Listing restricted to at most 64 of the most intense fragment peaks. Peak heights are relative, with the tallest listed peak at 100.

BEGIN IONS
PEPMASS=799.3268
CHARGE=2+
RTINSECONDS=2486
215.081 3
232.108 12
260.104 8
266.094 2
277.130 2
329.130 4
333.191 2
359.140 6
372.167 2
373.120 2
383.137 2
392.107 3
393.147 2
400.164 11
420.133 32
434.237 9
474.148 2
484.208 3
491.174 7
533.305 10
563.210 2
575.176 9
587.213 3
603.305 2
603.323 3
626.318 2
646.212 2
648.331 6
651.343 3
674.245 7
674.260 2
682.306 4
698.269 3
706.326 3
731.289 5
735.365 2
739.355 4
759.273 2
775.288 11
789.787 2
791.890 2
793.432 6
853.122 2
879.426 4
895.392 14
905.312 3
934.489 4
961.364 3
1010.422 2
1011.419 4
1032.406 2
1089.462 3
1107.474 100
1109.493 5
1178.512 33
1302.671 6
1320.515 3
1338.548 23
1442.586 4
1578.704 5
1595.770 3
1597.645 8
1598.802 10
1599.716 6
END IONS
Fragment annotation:
333.191,y2 +WK
434.237,y3 +T
533.305,y4 +V
648.331,y5 +D
735.365,y6 +S
895.392,y7 +C[Carbamidomethyl]
1010.422,y8 +D
1107.474,y9 +P
1178.512,y10 +A
1338.548,y11 +C[Carbamidomethyl]
260.104,b2 +C[Carbamidomethyl]V
420.133,b3 +C[Carbamidomethyl]
491.174,b4 +A
1089.462,y9-H2O
1320.515,y11-H2O
232.108,a2
1597.645,parent
575.176,internal-PDC[Carbamidomethyl]SD
674.245,internal-PDC[Carbamidomethyl]SDV
Top candidate: C[Carbamidomethyl]VC[Carbamidomethyl]APDC[Carbamidomethyl]SDVTWK
ID confidence: confident
Precursor mass error: +1.2 ppm; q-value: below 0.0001; Measured neutral mass: 1596.639 Da; Residues the ladder does not order: C1-V2, W12-K13

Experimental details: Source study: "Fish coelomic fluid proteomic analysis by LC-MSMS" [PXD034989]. Cleaved with trypsin. Instrument: timsTOF Pro.